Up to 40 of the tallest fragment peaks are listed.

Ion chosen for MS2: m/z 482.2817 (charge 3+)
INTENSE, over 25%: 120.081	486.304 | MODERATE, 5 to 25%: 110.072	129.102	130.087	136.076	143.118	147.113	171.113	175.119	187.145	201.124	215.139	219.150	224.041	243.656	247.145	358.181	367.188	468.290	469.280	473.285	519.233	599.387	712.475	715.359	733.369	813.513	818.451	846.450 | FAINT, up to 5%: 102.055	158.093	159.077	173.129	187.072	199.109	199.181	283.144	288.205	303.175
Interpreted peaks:
  175.12 y1 +R
  288.21 y2 +L
  486.30 y4 +PT
  243.66 y4^2
  599.39 y5 +I
  712.48 y6 +L
  813.51 y7 +T
  519.23 b4
  733.37 b6 +LT
  367.19 b6^2
  846.45 b7 +L
  158.09 y1-NH3
  468.29 y4-H2O
  469.28 y4-NH3
  715.36 b6-H2O
  358.18 b6-H2O^2
  171.11 PT-CO internal
  173.13 SL-CO internal
  187.15 LT-CO internal
  199.11 PT internal
  201.12 SL internal
  215.14 LT internal
Best match: M[+15.9949]RQSLTLIPTLR
ID confidence: very high
Monoisotopic mass: 1443.8232 Da
Mass error: +0.1 ppm
Explained intensity: 58%
Protein: Proline--tRNA ligase (proS, O31755)
Protein's organism: Bacillus subtilis
Precursor neutral mass: 1443.823 Da

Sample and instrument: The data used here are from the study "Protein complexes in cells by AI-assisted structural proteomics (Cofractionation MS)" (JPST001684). This sample is of Bacillus subtilis subsp. subtilis str. 168 origin. Sample conditions: strain: 168. Proteins were digested with trypsin. These spectra were measured on Q Exactive.